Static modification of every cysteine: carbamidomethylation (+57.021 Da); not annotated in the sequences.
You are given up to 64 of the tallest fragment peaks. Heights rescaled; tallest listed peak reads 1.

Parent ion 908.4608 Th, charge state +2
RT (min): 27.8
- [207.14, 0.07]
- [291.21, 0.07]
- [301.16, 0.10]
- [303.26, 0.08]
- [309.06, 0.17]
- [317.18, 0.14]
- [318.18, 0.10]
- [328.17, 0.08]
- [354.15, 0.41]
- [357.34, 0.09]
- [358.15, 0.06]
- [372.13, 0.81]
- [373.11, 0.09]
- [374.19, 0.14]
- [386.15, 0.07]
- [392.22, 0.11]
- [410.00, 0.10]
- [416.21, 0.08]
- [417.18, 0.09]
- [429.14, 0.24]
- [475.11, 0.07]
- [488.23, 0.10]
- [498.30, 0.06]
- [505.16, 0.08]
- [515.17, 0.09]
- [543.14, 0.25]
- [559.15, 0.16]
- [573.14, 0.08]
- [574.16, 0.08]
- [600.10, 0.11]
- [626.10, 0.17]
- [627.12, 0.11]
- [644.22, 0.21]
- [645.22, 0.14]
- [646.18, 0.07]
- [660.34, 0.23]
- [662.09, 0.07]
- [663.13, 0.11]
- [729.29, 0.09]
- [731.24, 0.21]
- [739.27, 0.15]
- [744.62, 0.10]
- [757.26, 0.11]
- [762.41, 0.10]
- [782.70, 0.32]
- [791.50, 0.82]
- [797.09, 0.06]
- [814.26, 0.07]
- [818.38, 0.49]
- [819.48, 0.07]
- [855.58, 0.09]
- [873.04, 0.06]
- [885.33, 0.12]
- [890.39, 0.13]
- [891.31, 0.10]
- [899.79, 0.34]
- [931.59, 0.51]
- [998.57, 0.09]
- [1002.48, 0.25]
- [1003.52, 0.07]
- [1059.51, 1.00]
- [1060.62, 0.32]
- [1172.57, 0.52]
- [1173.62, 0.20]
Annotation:
303.26 y2
374.19 y3
559.15 y5
660.34 y6
731.24 y7
818.38 y8
931.59 y9
1002.48 y10
1059.51 y11
1172.57 y12
791.50 y16++
873.04 y17++
372.13 b3
429.14 b4
543.14 b5
644.22 b6
757.26 b7
814.26 b8
885.33 b9
998.57 b10
354.15 b3-H2O
739.27 b7-H2O
207.14 a2
515.17 a5
729.29 a7
899.79 parent-H2O++
373.11 b3 isotope
819.48 y8 isotope
1003.52 y10 isotope
1060.62 y11 isotope
1173.62 y12 isotope
Rank 1: AYHGNTLGALSATGQAQR
Confidence in the match: almost certain, 99%
Mods: none; Molecular formula: C76H122N26O26; Theoretical neutral mass: 1814.9024 Da; Cleavages seen: 15 of 17; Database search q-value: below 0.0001; Taxon: Bacillus subtilis; Measured neutral mass: 1814.907 Da; Order taken from the database: G14-Q15, Q17-R18

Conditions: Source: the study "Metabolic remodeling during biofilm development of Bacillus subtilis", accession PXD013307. Sample origin: Bacillus subtilis subsp. subtilis NCIB 3610 = ATCC 6051 = DSM 10. Conditions of this sample: strain: NCIB 3610; material: pellicle biofilm cells; time: 28 h. Cleaved with trypsin. Method used for fragmentation: HCD. The fragment scans are low resolution (about ±0.5 m/z).